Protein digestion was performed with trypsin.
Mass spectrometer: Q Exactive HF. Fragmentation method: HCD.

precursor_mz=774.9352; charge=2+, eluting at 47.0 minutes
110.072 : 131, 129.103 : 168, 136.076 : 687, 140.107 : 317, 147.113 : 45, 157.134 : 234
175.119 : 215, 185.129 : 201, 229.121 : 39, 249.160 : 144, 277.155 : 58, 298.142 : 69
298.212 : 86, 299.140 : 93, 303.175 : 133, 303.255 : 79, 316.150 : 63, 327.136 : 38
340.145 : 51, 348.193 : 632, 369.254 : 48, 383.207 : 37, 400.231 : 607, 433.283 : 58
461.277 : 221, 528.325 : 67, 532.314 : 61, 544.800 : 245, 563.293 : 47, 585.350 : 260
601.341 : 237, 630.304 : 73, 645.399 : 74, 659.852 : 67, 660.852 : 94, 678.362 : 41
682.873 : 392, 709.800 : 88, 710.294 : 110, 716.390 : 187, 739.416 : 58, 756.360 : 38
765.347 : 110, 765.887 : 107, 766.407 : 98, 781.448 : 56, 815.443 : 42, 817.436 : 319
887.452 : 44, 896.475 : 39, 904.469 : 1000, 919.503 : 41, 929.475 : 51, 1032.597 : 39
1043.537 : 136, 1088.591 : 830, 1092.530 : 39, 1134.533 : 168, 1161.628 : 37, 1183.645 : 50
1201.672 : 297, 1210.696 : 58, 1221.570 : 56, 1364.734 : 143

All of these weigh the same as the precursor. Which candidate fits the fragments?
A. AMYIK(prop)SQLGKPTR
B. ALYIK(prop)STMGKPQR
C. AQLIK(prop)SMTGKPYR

ALYIK(prop)STMGKPQR, candidate B. Looking at matched b and y ions, we get 2 for A, 19 for B and 2 for C.

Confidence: very likely
Fragment matches:
y1	175.119
y2	303.175
y3	400.231
y4	528.325
y5	585.350
y6	716.390
y7	817.436
y8	904.469
y9	1088.591
y9(2+)	544.800
y10	1201.672
y10(2+)	601.341
y11	1364.734
y11(2+)	682.873
y12(2+)	739.416
b2	185.129
b3	348.193
b4	461.277
b5	645.399
y3-17	383.207
a2	157.134
a4	433.283
int(LY-28)	249.160
int(LY)	277.155
int(IK(prop))	298.212
Y immonium	136.076